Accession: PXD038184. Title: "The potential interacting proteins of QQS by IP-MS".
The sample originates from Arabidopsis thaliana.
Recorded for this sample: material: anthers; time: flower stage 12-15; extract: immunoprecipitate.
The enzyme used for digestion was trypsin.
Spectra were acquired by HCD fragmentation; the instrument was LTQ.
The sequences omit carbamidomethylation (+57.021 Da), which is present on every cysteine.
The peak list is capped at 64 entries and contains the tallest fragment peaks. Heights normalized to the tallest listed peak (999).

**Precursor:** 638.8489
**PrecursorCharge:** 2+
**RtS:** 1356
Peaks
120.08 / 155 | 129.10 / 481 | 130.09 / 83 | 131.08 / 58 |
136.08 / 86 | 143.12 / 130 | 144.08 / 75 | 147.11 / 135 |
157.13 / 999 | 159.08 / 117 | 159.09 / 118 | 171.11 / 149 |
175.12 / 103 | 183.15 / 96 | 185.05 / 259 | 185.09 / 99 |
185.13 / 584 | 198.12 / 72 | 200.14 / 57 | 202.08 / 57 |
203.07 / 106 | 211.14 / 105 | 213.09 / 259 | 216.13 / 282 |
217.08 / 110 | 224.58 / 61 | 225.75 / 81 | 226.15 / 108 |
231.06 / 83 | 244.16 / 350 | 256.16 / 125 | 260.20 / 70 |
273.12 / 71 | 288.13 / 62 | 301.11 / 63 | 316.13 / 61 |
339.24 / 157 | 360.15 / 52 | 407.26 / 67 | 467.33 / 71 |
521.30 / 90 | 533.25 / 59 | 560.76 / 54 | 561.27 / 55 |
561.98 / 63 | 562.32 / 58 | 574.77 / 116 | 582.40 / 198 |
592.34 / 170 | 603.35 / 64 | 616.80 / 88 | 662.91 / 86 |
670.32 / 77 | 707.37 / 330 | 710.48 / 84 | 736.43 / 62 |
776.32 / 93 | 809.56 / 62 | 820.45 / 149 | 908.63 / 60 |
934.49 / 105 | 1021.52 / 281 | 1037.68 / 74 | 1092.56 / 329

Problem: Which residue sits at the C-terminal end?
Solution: K = lysine.

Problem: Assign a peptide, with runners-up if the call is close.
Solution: AIASNIDANFLK (prob. 99%)

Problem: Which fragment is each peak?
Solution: 157.13: a2, 185.13: b2, 129.10: y1-18, 707.37: y6, 1092.56: y10, 1021.52: y9, 592.34: y5, 120.08: immonium F, 820.45: y7, 147.11: y1, 256.16: b3, 159.08: internal AS, 934.49: y8, 521.30: y4, 130.09: y1-17, 273.12: internal ASN, 260.20: y2, 407.26: y3, 301.11: internal DAN, 131.08: internal AS-28, 202.08: internal SN

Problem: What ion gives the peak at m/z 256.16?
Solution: Identity of m/z 256.16: b3 - the first 3 residues (AIA), charge 1+.

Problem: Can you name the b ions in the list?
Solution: b2 and b3.

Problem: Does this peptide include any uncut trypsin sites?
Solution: Count: 0.

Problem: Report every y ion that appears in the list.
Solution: y1, y2, y3, y4, y5, y6, y7, y8, y9 and y10.